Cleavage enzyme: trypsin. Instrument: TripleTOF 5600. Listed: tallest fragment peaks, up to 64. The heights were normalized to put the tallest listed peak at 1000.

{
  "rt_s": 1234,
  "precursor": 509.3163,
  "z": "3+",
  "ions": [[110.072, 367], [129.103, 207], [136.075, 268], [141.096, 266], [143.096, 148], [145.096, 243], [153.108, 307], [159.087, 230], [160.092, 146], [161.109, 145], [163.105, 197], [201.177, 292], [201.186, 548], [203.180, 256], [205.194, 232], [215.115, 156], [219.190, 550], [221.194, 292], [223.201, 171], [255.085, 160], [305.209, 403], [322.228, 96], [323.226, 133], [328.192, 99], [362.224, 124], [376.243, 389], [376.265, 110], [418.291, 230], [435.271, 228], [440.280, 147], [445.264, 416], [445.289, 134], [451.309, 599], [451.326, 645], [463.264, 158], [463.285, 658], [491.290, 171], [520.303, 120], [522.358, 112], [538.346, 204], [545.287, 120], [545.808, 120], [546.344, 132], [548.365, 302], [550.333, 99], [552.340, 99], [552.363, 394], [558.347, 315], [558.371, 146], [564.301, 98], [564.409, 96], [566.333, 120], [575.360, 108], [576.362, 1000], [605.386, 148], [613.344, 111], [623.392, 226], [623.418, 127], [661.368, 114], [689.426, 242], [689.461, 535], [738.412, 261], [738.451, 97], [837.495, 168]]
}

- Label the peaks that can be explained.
  y1 451.326 | y2 552.363 | y3 623.392 | y5 837.495 | b1 376.243 | b2 463.285 | b3 576.362 | b4 689.461 | y3-18 605.386 | b2-18 445.264 | b3-18 558.347 | a3 548.365 | intact tag 305.209

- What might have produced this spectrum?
  [iTRAQ8plex]-ASIIVDATK[iTRAQ8plex]
Confidence: 99%

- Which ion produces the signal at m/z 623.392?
  m/z: 623.392 | Ion: y3 | Description: the last 3 residues (ATK), charge 1+

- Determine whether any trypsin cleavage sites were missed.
  It has none.

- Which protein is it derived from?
  Plant bHLH transcription factor ACT-like domain-containing protein (Ahy_A02g006472, A0A445EA26), residues 30 to 38; number of other genes with the same peptide: 1.

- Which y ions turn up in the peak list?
  y1, y2, y3 and y5.